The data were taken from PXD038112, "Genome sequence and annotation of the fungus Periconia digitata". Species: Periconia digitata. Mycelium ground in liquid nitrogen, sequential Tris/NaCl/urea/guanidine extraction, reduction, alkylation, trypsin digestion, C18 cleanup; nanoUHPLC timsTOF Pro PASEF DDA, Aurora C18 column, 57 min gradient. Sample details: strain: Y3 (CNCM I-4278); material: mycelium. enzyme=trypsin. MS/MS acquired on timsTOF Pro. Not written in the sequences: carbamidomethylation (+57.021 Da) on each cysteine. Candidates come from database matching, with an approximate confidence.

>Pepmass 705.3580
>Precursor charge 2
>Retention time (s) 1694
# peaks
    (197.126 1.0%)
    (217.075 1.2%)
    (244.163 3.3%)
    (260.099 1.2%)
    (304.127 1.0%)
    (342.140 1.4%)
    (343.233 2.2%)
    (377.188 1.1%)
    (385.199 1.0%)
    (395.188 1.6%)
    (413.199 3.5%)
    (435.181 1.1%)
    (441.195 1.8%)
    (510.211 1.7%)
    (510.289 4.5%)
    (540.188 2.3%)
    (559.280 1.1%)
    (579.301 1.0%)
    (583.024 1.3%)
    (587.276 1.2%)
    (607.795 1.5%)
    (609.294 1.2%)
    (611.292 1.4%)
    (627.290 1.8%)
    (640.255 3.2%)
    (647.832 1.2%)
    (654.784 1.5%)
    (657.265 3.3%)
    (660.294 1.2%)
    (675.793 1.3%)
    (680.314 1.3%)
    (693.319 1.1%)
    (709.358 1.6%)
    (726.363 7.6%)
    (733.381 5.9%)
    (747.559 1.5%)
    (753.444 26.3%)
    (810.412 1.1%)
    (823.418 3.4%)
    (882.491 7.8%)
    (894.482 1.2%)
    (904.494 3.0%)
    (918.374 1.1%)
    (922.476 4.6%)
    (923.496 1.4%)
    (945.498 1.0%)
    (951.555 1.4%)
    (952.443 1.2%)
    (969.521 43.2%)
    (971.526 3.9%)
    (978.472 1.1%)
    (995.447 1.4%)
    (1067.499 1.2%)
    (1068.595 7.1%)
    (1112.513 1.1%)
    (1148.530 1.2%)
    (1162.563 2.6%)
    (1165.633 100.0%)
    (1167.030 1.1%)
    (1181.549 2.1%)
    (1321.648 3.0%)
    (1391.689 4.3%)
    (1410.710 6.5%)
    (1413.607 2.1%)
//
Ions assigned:
m/z 244.163: y2
m/z 343.233: y3
m/z 753.444: y7
m/z 882.491: y8
m/z 969.521: y9
m/z 1068.595: y10
m/z 1165.633: y11
m/z 647.832: y12(2+)
m/z 441.195: b4
m/z 657.265: b6
m/z 1067.499: b10
m/z 510.211: b5-18
m/z 1148.530: b11-18
m/z 413.199: a4
m/z 197.126: int PV
m/z 510.289: int PEALV
Call: DEPVSEPEALVPK
Confidence: 99%
Modifications: none
Error: -5.1 ppm
Bond coverage: 8 of 12
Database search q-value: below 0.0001
Protein: Mitochondrial intermembrane space import and assembly protein 40 (PDIGIT_LOCUS7166, A0A9W4UG68)
Location: 283-295
Species: Periconia digitata
Measured neutral mass: 1408.701 Da